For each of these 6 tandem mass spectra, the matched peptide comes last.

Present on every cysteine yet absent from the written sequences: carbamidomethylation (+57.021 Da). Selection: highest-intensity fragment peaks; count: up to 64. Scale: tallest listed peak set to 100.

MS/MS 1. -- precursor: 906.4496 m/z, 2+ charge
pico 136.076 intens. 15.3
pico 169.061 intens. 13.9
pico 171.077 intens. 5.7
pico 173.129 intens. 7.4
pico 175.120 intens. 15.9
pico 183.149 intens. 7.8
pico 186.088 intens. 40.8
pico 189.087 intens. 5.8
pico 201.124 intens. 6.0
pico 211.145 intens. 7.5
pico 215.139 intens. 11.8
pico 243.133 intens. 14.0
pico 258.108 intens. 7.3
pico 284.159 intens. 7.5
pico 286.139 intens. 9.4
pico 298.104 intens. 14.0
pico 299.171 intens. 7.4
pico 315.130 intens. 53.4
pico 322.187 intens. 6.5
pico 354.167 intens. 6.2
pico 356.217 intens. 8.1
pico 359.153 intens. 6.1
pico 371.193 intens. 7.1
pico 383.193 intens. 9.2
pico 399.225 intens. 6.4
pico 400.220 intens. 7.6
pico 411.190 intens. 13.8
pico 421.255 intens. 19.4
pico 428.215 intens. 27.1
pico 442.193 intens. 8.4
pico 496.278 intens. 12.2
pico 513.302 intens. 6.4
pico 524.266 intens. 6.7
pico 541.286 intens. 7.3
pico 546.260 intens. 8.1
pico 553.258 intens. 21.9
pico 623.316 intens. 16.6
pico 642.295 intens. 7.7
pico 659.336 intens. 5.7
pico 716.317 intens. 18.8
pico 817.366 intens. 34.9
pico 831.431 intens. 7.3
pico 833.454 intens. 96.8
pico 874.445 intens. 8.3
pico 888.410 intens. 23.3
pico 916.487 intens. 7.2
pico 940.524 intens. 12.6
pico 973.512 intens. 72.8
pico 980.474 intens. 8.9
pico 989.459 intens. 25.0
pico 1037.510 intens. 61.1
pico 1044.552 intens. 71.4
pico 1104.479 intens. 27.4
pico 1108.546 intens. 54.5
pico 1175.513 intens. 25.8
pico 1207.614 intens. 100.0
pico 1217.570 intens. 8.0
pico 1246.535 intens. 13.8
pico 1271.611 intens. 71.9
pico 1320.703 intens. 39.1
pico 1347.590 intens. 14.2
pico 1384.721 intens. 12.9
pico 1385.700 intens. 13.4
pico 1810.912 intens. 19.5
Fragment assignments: y1 at 175.120, y2 at 322.187, y3 at 421.255, y5 at 623.316, y7 at 833.454, y9 at 1037.510, y10 at 1108.546, y11 at 1271.611, b2 at 186.088, b3 at 315.130, b4 at 428.215, y8-CH4SO at 916.487, y9-CH4SO at 973.512, y10-CH4SO at 1044.552, y10-NH3^2 at 546.260, y11-CH4SO at 1207.614, y12-CH4SO at 1320.703, b2-NH3 at 169.061, b3-NH3 at 298.104, b4-NH3 at 411.190, a4 at 400.220, internal IS-CO at 173.129, internal PI-CO at 183.149, internal IS at 201.124, internal PI at 211.145, internal EL-CO at 215.139, internal EL at 243.133, internal QE at 258.108, internal ELL at 356.217, internal QEL at 371.193, Y immonium at 136.076
Hits:
  GQELLYAGM[+15.9949]PISDVFR | 0.99
Monoisotopic mass: 1810.8924 Da | Matched intensity: 69% | Bonds covered: 11 of 15 | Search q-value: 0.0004 | Neutral mass: 1810.885 Da

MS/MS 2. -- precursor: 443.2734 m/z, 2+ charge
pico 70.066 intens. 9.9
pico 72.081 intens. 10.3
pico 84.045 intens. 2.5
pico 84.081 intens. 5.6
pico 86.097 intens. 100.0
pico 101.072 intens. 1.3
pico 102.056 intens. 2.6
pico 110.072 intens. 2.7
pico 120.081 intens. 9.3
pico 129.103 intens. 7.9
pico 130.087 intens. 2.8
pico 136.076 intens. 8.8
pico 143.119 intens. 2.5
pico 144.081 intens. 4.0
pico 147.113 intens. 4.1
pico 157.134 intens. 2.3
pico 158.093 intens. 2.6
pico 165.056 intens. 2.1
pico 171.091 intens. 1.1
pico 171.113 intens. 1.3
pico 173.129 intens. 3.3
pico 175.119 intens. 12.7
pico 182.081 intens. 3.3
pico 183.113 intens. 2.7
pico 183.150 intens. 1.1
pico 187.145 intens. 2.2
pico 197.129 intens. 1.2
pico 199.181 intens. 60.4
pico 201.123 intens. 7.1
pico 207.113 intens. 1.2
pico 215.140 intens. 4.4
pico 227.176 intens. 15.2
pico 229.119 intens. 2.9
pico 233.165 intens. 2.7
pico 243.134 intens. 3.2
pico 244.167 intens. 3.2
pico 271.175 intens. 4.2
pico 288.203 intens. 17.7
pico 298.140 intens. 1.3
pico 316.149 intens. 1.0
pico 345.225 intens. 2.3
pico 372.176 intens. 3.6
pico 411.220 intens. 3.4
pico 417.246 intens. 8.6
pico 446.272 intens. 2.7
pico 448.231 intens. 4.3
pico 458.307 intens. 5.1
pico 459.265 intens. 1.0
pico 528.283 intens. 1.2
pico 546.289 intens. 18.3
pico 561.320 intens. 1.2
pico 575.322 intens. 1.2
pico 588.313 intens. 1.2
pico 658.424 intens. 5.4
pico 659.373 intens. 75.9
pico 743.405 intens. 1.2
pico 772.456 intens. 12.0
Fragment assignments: y1 at 175.119, y2 at 288.203, y3 at 417.246, y4 at 546.289, y5 at 659.373, y6 at 772.456, b2 at 227.176, y1-NH3 at 158.093, y2-NH3 at 271.175, y4-H2O at 528.283, a2 at 199.181, internal LE-CO at 215.140, internal LE at 243.134, internal LEE at 372.176, E-H2O immonium at 84.045, L/I immonium at 86.097, E immonium at 102.056
Hits:
  LILEEIR | 0.99
Monoisotopic mass: 884.5331 Da | Matched intensity: 71% | Bonds covered: 6 of 6 | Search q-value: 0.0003 | Neutral mass: 884.532 Da

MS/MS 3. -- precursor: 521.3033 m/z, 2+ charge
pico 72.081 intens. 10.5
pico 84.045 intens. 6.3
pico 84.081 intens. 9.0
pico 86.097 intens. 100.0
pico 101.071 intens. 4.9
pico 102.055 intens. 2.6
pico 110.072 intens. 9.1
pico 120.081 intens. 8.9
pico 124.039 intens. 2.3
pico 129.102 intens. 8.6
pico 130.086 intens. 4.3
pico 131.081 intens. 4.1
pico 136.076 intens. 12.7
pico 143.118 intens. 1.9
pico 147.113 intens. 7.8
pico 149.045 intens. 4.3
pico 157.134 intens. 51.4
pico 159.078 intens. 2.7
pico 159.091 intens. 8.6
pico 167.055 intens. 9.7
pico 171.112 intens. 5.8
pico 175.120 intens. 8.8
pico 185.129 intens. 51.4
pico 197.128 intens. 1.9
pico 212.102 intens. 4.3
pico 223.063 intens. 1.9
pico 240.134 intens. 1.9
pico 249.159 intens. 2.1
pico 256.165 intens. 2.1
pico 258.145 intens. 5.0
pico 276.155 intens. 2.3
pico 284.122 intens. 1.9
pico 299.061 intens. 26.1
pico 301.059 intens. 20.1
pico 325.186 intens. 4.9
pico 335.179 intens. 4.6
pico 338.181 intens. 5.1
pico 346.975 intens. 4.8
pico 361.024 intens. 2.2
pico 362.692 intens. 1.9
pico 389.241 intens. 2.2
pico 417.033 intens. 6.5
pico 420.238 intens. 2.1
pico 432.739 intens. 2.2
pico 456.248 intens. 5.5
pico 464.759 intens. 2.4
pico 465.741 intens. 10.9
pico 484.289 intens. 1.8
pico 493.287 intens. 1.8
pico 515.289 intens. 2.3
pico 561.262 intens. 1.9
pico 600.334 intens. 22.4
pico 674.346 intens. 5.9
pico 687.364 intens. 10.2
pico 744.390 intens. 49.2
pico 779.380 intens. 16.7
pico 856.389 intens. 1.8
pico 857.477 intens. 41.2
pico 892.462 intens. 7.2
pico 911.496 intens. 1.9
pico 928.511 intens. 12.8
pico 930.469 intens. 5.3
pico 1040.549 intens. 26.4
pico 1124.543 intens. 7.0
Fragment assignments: y1 at 147.113, y2 at 276.155, y3 at 389.241, y5 at 600.334, y6 at 687.364, y7 at 744.390, y8 at 857.477, y9 at 928.511, y9^2 at 464.759, b2 at 185.129, y1-H2O at 129.102, y1-NH3 at 130.086, y2-H2O at 258.145, y6-H2O^2 at 335.179, y8-H2O^2 at 420.238, y9-NH3^2 at 456.248, a2 at 157.134, internal LG-CO at 143.118, internal LG at 171.112, internal PN at 212.102, internal PNL at 325.186, E-H2O immonium at 84.045, K-NH3 immonium at 84.081, L/I immonium at 86.097, E immonium at 102.055
Hits:
  LALGSPNLEK | 0.90
Monoisotopic mass: 1040.5866 Da | Matched intensity: 62% | Bonds covered: 8 of 9 | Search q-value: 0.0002 | Neutral mass: 1040.592 Da

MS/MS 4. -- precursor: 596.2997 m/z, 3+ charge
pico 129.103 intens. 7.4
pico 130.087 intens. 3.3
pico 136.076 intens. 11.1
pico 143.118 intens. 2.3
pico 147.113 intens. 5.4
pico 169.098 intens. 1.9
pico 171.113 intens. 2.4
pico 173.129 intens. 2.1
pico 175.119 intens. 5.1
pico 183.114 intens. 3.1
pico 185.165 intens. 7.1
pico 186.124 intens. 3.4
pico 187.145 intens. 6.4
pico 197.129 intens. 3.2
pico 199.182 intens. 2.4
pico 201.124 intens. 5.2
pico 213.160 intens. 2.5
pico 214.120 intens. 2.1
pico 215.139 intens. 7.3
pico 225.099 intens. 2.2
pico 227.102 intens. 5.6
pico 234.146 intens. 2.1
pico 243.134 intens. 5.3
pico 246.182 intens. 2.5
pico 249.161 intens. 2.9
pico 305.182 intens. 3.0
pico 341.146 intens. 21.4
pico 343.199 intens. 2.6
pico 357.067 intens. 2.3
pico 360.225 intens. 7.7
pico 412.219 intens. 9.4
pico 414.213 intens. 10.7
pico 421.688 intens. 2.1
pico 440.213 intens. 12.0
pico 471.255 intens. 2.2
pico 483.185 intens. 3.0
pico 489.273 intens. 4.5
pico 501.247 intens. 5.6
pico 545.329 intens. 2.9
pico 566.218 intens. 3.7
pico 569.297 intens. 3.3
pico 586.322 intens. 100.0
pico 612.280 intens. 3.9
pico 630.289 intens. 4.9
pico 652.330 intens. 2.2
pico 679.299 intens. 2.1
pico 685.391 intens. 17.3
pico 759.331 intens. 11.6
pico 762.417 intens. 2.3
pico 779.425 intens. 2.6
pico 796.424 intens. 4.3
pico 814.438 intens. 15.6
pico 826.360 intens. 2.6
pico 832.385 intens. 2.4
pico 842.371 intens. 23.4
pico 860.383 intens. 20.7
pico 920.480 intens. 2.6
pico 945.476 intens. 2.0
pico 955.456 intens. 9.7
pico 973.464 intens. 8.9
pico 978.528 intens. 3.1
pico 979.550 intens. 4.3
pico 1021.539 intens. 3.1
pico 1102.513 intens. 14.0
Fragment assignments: y1 at 147.113, y2 at 246.182, y3 at 360.225, y4 at 489.273, y5 at 586.322, y6 at 685.391, y6^2 at 343.199, y7 at 814.438, b3 at 414.213, b4 at 501.247, b5 at 630.289, b6 at 759.331, b7 at 860.383, b8 at 973.464, b9 at 1102.513, y1-H2O at 129.103, y1-NH3 at 130.087, y4-H2O at 471.255, y5-NH3 at 569.297, y7-H2O at 796.424, b5-H2O at 612.280, b7-H2O at 842.371, b7-H2O^2 at 421.688, b8-H2O at 955.456, a2 at 249.161, a7 at 832.385, a8 at 945.476, internal NV-CO at 186.124, internal TL-CO at 187.145, internal VP at 197.129, internal NV at 214.120, internal TL at 215.139, internal HS at 225.099, internal PE at 227.102, internal LE at 243.134, internal PEN at 341.146, internal VPEN at 440.213, internal HSEE at 483.185, Y immonium at 136.076
Hits:
  YIHSEETLEVPENVK | 0.99
Monoisotopic mass: 1785.8785 Da | Matched intensity: 82% | Bonds covered: 12 of 14 | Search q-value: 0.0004 | Neutral mass: 1785.877 Da

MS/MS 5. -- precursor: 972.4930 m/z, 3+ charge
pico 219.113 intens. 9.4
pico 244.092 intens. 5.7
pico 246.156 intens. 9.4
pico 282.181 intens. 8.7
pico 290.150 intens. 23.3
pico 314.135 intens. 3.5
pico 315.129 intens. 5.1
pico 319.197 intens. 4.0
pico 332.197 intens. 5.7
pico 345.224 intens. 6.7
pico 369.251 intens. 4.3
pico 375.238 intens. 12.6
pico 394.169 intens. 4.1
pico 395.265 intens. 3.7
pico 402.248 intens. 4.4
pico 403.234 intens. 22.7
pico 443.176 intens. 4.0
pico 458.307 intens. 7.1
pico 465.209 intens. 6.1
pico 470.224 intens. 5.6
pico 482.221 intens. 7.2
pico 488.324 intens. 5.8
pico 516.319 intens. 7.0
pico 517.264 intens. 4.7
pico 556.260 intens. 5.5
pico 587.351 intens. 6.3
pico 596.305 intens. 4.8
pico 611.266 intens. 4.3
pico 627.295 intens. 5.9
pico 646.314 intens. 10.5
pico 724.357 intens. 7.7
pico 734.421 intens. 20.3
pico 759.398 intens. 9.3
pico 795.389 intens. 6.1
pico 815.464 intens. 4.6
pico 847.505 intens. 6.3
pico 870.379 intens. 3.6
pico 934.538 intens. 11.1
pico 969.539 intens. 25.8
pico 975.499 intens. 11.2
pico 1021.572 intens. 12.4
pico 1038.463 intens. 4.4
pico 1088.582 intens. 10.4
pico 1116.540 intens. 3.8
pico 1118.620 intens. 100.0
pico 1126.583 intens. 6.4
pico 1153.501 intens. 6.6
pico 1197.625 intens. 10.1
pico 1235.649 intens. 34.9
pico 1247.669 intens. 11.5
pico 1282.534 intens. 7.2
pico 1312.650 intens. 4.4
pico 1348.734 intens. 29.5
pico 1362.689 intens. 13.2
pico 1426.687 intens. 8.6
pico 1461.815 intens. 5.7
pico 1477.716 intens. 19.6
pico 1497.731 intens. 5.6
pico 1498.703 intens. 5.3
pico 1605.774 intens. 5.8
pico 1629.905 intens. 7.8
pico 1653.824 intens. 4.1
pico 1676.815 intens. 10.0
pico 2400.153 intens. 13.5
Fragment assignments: y2 at 246.156, y3 at 345.224, y4 at 458.307, y5 at 587.351, y6 at 734.421, y7 at 847.505, y8 at 934.538, y9 at 1021.572, y10 at 1118.620, y11 at 1247.669, y12 at 1362.689, y13 at 1477.716, y14 at 1605.774, y15 at 1676.815, y20^2 at 1116.540, y22 at 2400.153, b2 at 219.113, b3 at 290.150, b4 at 403.234, b5 at 516.319, b11 at 1126.583, a4 at 375.238, a5 at 488.324, internal QD at 244.092, internal LPA at 282.181, internal PTD at 314.135, internal AQD at 315.129, internal AAIL at 369.251, internal AILP at 395.265, internal PTDE at 443.176, internal PAPTD at 482.221, internal PTDEL at 556.260, internal PAPTDE at 611.266, internal PTDELA at 627.295
Hits:
  FAAILPAPTDELAQDDEPSSIFELVAR | 0.99
Monoisotopic mass: 2914.4600 Da | Matched intensity: 60% | Bonds covered: 20 of 26 | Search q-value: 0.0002 | Neutral mass: 2914.457 Da

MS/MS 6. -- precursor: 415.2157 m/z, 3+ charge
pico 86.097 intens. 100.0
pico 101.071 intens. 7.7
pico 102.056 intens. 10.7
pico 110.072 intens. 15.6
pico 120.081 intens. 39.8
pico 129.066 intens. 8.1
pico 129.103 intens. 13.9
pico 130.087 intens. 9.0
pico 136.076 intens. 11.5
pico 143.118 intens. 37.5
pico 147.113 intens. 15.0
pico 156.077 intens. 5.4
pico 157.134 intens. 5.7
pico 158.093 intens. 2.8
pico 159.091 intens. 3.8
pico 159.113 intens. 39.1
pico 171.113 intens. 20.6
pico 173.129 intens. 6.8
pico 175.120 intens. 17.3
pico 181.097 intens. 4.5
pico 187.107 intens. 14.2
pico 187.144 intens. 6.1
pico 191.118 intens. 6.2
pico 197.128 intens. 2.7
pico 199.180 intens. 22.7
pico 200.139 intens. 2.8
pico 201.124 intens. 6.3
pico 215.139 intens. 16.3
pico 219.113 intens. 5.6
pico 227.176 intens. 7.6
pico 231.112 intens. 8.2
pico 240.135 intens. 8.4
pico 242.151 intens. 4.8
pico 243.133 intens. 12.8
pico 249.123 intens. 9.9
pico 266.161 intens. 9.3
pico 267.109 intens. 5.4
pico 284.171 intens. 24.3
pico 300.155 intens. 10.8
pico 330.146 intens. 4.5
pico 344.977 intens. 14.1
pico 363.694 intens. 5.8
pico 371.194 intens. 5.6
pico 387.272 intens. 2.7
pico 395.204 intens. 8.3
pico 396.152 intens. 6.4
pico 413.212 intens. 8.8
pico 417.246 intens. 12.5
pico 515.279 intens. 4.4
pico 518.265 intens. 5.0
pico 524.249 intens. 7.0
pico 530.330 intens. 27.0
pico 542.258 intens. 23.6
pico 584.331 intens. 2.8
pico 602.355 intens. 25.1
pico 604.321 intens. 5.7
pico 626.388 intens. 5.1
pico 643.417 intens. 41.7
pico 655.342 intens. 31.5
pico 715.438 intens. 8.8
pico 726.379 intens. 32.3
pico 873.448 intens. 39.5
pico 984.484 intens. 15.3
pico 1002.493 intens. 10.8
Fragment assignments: y1 at 147.113, y2 at 284.171, y3 at 413.212, y4 at 542.258, y5 at 655.342, y6 at 726.379, y6^2 at 363.694, y7 at 873.448, y8 at 1002.493, b2 at 129.066, b3 at 242.151, b4 at 371.194, b5 at 518.265, y1-H2O at 129.103, y1-NH3 at 130.087, y2-H2O at 266.161, y3-H2O at 395.204, y4-H2O at 524.249, y8-H2O at 984.484, a2 at 101.071, internal GL-CO at 143.118, internal GL at 171.113, internal FA-CO at 191.118, internal LE-CO at 215.139, internal FA at 219.113, internal LE at 243.133, internal EH at 267.109, internal GLE at 300.155, internal EEH at 396.152, L/I immonium at 86.097, E immonium at 102.056, H immonium at 110.072, F immonium at 120.081
Hits:
  AGLEFALEEHK | 0.99
Monoisotopic mass: 1242.6245 Da | Matched intensity: 63% | Bonds covered: 9 of 10 | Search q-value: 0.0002 | Neutral mass: 1242.625 Da

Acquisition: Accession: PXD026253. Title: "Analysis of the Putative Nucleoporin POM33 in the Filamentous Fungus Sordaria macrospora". The material is from Sordaria macrospora. The enzyme used for digestion was trypsin. The data come from Q Exactive HF. Where isotope peaks gave a fragment's charge, it was converted to its singly charged m/z.